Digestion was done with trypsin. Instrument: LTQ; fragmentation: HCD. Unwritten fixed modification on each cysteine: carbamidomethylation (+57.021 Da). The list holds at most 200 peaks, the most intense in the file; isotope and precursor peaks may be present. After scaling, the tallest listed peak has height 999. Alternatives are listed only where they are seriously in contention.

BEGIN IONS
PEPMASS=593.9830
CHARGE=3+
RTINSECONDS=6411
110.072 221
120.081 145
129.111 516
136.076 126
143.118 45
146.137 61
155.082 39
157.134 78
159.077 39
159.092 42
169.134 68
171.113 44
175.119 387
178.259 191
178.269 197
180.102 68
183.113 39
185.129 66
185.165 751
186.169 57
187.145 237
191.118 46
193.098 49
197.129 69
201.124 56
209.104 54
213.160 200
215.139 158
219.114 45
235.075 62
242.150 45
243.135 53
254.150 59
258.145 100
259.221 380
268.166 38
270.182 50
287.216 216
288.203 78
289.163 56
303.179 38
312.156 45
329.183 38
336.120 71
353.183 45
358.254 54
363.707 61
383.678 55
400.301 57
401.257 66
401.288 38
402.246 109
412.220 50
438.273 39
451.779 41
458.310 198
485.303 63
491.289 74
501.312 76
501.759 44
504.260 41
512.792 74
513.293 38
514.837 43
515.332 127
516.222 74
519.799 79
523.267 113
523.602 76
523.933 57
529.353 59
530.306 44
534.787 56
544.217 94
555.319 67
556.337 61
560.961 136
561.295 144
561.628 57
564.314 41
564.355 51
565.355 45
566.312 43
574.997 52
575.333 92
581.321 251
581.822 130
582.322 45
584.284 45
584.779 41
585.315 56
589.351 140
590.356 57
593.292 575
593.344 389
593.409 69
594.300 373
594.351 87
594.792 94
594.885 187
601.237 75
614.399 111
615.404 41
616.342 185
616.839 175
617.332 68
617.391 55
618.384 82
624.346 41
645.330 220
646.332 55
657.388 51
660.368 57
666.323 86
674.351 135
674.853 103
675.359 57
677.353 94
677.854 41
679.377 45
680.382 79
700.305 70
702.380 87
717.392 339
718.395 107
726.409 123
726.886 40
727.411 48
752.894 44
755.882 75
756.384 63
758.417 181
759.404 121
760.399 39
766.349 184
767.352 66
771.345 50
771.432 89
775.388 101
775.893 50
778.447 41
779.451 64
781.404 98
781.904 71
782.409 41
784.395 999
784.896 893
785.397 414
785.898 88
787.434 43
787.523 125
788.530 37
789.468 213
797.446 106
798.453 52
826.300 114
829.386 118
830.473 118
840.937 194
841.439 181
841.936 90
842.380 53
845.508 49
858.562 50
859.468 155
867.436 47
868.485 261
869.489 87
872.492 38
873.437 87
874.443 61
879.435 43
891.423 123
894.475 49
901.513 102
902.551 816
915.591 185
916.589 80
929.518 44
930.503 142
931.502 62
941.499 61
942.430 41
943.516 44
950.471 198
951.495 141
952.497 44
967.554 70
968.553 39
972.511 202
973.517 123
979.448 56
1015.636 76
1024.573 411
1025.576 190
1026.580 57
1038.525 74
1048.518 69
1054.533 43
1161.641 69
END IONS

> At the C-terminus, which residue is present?
Arginine, R.

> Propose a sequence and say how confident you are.
VIGYDAHGVAAHMGLLR 0.99

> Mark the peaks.
mz,ion
784.40,y15^2
784.90,y15^2 M+1
185.17,a2
785.40,y15^2 M+2
1024.57,y10
175.12,y1
868.49,y8
581.32,y11^2
110.07,imm H
213.16,b2
458.31,y4
840.94,y16^2
1025.58,y10 M+1
841.44,y16^2 M+1
561.30,y16^3 M+1
589.35,y5
560.96,y16^3
674.35,y13^2
581.82,y11^2 M+1
136.08,imm Y
726.41,y6
523.27,y15^3
797.45,y7
674.85,y13^2 M+1
775.39,y15-H2O^2
841.94,y16^2 M+2
785.90,y15^2 M+3
869.49,y8 M+1
288.20,y2
523.60,y15^3 M+1
755.88,y14^2
512.79,y10^2
336.12,int GYD
967.55,y9
1161.64,y11
756.38,y14^2 M+1
363.71,y6^2
186.17,a2 M+1
523.93,y15^3 M+2
590.36,y5 M+1
675.36,y13^2 M+2
1026.58,y10 M+2
561.63,y16^3 M+2
798.45,y7 M+1
775.89,y15-H2O^2 M+1
270.18,b3
727.41,y6 M+1
582.32,y11^2 M+2
242.15,int VAA
1054.53,b11
504.26,y14^3
968.55,y9 M+1
401.29,y3
513.29,y10^2 M+1